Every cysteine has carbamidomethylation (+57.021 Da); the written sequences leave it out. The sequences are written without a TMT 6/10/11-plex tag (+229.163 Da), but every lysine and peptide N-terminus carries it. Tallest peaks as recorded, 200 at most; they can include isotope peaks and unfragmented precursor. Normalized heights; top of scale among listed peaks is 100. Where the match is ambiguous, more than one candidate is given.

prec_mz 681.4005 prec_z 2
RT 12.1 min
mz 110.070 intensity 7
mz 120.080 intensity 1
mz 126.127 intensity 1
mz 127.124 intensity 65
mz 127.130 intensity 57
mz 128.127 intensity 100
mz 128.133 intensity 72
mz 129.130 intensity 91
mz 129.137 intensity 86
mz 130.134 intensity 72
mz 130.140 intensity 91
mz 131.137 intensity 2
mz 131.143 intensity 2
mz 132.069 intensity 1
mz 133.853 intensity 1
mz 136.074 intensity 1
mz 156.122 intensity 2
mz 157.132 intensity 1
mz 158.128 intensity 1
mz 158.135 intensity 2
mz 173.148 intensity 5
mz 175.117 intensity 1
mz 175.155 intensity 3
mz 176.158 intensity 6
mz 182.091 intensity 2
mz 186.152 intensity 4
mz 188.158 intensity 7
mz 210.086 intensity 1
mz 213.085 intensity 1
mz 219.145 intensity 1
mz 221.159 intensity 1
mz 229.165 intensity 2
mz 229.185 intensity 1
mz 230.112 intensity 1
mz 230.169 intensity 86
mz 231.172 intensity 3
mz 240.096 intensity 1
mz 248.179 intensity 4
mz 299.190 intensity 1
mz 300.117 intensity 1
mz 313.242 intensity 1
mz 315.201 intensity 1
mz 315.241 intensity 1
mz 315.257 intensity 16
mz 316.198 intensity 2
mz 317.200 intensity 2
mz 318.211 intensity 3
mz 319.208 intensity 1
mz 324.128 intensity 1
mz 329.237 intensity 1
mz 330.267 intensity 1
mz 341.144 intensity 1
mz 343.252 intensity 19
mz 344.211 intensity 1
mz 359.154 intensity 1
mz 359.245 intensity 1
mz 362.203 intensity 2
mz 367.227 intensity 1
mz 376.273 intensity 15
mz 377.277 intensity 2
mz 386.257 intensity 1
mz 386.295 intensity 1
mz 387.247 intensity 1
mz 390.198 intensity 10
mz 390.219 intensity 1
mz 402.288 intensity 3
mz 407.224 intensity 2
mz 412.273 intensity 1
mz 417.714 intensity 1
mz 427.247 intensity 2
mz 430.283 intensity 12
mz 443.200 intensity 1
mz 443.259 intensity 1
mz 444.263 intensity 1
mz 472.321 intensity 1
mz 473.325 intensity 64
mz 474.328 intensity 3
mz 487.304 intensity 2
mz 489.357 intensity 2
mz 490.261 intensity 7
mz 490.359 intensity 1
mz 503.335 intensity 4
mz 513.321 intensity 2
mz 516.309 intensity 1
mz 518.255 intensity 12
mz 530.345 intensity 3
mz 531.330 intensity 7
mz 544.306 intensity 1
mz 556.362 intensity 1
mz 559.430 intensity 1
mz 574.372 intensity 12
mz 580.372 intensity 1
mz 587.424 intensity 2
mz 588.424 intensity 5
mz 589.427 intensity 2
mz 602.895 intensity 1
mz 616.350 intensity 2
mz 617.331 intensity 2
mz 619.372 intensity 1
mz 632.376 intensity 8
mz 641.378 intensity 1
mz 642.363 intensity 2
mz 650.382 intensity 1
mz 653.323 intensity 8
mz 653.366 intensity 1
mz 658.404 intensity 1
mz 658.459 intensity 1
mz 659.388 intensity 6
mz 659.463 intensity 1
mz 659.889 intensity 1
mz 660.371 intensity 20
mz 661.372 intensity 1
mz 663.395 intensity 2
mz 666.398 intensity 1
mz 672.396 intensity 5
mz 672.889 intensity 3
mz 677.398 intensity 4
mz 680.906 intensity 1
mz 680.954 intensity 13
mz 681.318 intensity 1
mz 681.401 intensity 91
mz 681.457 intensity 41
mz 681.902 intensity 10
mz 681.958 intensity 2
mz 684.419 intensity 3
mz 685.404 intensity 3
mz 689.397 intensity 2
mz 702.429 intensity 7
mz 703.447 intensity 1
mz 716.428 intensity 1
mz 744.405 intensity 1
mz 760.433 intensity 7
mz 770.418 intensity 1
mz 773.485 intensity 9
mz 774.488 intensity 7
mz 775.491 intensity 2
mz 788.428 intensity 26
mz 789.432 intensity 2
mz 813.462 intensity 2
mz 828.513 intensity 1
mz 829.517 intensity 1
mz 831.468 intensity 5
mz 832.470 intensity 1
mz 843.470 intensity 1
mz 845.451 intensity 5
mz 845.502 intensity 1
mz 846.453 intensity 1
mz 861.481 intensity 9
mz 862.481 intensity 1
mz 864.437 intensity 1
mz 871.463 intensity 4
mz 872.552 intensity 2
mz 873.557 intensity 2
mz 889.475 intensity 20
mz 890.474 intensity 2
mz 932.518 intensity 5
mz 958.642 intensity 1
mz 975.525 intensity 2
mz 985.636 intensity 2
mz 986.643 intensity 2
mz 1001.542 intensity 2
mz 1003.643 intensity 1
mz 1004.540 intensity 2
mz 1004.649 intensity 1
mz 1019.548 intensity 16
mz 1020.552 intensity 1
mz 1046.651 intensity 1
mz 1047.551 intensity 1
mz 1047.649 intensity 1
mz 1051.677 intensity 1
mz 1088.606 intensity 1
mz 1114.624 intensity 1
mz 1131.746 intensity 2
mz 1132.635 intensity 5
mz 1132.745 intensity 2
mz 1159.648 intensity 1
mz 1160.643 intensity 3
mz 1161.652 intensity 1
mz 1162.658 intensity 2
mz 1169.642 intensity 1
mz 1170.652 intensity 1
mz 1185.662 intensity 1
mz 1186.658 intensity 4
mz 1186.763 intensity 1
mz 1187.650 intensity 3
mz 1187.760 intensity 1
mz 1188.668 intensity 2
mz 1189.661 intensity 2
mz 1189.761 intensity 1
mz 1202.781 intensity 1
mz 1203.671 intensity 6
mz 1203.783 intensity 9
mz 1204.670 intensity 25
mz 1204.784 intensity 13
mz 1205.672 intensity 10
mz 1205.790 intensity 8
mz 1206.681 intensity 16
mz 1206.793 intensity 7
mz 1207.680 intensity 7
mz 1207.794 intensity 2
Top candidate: LSTEQTPK, confident
Elemental formula: C54[13C]8H106N12[15N]2O19; Theoretical neutral mass: 1360.7968 Da; Precursor error: -7.6 ppm; Backbone bonds with an ion: 7 of 7; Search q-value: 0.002; Neutral mass: 1360.786 Da; Cleavage: one end was not made by the enzyme
Ions assigned: 376.273 = y1, 473.325 = y2, 574.372 = y3, 702.429 = y4, 831.468 = y5, 932.518 = y6, 1019.548 = y7, 343.252 = b1, 430.283 = b2, 531.330 = b3, 660.371 = b4, 788.428 = b5, 889.475 = b6, 359.245 = y1-17, 556.362 = y3-18, 684.419 = y4-18, 685.404 = y4-17, 813.462 = y5-18, 1001.542 = y7-18, 412.273 = b2-18, 513.321 = b3-18, 642.363 = b4-18, 770.418 = b5-18, 871.463 = b6-18, 315.257 = a1, 402.288 = a2, 503.335 = a3, 632.376 = a4, 760.433 = a5, 861.481 = a6, 672.396 = parent-18^2, 672.889 = parent-17^2, 681.401 = parent^2, 230.112 = int(QT), 341.144 = int(TEQ-18), 359.154 = int(TEQ), 230.169 = intact tag, 126.127 = reporter ion, 127.124 = reporter ion, 127.130 = reporter ion, 128.127 = reporter ion, 128.133 = reporter ion, 129.130 = reporter ion, 129.137 = reporter ion, 130.134 = reporter ion, 130.140 = reporter ion, 131.137 = reporter ion, 131.143 = reporter ion, 231.172 = intact tag iso1, 377.277 = y1 iso1, 474.328 = y2 iso1, 661.372 = b4 iso1, 681.902 = parent^2 iso1, 789.432 = b5 iso1, 832.470 = y5 iso1, 862.481 = a6 iso1, 890.474 = b6 iso1, 1020.552 = y7 iso1

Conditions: Protease: trypsin. Peptide fragmentation: HCD.